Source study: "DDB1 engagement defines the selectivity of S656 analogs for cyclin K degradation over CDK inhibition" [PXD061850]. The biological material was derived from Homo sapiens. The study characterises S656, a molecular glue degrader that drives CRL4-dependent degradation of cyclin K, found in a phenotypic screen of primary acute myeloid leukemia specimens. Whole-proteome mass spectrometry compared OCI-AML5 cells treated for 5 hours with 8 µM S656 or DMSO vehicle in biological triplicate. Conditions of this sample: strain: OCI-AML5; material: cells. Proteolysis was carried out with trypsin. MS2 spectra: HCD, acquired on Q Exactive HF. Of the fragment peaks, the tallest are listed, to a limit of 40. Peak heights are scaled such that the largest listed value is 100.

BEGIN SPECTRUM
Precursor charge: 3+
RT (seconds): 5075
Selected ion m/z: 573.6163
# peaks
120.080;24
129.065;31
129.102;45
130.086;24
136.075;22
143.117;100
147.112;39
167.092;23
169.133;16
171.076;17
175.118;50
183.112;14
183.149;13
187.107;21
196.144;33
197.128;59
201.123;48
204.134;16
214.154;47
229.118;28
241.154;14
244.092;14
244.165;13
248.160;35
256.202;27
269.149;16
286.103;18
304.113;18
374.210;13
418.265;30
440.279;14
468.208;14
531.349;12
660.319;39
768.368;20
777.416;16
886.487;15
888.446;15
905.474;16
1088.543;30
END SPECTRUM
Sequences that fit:
  VESTDVSDLLH(+57.02)QYR: toss-up, 40%
  another sequence or form: toss-up, 60%
Measured neutral mass: 1717.827 Da
Identified fragments: 136.075 = imm. Y, 175.118 = y1, 201.123 = a2, 229.118 = b2, 286.103 = internal-STD-H2O, 304.113 = internal-STD, 660.319 = y4, 886.487 = y6, 1088.543 = y8